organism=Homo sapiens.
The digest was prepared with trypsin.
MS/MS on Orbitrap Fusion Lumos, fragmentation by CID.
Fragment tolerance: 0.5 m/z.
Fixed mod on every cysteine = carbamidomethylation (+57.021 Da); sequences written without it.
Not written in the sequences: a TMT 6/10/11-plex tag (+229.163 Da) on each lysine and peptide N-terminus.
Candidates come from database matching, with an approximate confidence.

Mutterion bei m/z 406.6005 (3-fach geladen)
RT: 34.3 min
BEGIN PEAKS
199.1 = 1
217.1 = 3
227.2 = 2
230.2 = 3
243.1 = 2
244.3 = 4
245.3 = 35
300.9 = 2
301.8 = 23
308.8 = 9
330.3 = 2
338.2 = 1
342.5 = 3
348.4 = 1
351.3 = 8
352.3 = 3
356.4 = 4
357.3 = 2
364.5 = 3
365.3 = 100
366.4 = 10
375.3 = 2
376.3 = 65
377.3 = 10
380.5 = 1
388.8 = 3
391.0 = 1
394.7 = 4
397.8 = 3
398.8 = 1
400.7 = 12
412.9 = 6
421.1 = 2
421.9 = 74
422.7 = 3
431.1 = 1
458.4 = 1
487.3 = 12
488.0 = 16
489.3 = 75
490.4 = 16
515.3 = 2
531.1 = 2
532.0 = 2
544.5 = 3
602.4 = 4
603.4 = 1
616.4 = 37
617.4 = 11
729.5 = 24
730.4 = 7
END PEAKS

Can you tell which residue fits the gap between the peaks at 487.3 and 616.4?
The distance between the peaks is 129.1, which fits the residue mass of glutamate (E), 129.0.

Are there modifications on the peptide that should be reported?
Modifications to report: none.

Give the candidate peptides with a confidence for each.
SGLELLK
Confidence: 95%

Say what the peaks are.
245.3 -> y2^2, 301.8 -> y3^2, 308.8 -> b4^2, 365.3 -> b5^2, 376.3 -> y1, 377.3 -> y1+i, 400.7 -> precursor-18^3, 421.9 -> b6^2, 487.3 -> b3, 489.3 -> y2, 490.4 -> y2+i, 602.4 -> y3, 603.4 -> y3+i, 616.4 -> b4, 617.4 -> b4+i, 729.5 -> b5, 730.4 -> b5+i

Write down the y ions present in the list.
y1, y2 and y3.